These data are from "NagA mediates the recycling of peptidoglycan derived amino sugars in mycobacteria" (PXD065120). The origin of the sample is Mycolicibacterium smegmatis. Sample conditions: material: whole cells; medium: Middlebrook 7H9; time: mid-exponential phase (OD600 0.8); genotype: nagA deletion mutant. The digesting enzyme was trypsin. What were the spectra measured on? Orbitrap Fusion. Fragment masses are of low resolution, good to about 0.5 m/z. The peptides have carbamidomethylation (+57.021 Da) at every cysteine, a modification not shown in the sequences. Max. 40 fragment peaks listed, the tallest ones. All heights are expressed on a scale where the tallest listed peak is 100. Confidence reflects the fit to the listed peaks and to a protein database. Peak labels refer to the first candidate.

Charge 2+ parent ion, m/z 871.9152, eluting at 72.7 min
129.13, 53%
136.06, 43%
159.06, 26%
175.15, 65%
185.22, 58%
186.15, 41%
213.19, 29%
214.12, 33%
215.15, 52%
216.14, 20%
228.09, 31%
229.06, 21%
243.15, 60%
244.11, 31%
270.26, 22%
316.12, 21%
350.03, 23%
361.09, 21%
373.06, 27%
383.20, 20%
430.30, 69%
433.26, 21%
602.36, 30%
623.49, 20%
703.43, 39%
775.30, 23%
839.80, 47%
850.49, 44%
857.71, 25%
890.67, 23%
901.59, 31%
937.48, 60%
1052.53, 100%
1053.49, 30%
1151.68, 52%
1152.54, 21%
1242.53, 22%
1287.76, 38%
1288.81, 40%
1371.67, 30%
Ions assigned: 1052.53 (y10); 430.30 (y4); 175.15 (y1); 937.48 (y9); 243.15 (b2); 1151.68 (y11); 215.15 (a2); 850.49 (y8); 136.06 (immonium Y); 703.43 (y7); 1371.67 (y13); 602.36 (y6); 1053.49 (y10 13C); 270.26 (y2-H2O); 1152.54 (y11 13C)
Proposed peptide: IEEGYVDSFTGDAALR
Est. probability: 0.99
Formula: C76H115N19O28
Calculated monoisotopic mass: 1741.8159 Da
Error: -0.0 ppm
Bonds covered: 10 of 15
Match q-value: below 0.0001